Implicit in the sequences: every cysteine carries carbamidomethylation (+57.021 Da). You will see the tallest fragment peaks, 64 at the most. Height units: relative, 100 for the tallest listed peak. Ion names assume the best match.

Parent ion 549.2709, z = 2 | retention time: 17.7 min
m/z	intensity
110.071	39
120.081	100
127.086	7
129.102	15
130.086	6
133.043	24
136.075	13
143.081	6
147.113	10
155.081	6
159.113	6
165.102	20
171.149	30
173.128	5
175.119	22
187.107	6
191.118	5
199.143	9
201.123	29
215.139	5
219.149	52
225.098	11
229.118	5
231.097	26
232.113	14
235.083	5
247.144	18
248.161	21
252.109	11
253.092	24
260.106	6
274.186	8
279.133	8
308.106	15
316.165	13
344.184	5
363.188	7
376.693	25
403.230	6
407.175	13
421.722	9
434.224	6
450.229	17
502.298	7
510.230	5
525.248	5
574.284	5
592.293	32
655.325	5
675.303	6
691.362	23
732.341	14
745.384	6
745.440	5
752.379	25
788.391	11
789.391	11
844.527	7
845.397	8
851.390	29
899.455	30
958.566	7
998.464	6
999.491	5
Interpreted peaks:
| m/z | ion |
|---|---|
| 120.081 | Imm-F |
| 129.102 | y1-H2O |
| 130.086 | y1-NH3 |
| 133.043 | Imm-C(cam) |
| 147.113 | y1 |
| 219.149 | a2 |
| 247.144 | b2 |
| 248.161 | y2 |
| 363.188 | y3 |
| 407.175 | b3 |
| 434.224 | y4 |
| 574.284 | y6-H2O |
| 592.293 | y6 |
| 691.362 | y7 |
| 851.390 | y8 |
| 998.464 | y9 |
Ranking:
* VFCVGTADTK, almost certain, 99%
Modifications: only the fixed ones | Elemental formula: C47H76N12O16S | Intensity explained: 39% | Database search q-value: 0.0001 | Protein's organism: Arabidopsis thaliana | Measured neutral mass: 1096.527 Da | Order not shown by the fragments: G5-T6
Looks chimeric with: VVGPNEVEVR, 2+, precursor 549.30. Ions: y1 175.119, b2 199.143, y2 274.186, y3 403.230, y4 502.298, y6 745.384, y8 899.455

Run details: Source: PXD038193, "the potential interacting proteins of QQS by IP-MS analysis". Sample origin: Arabidopsis thaliana. Recorded for this sample: material: anthers; time: flower stage 12-15; genotype: QQS overexpression (35S:QQS-Flag); extract: anti-FLAG immunoprecipitation. Proteins were digested with trypsin. Acquisition: HCD on LTQ.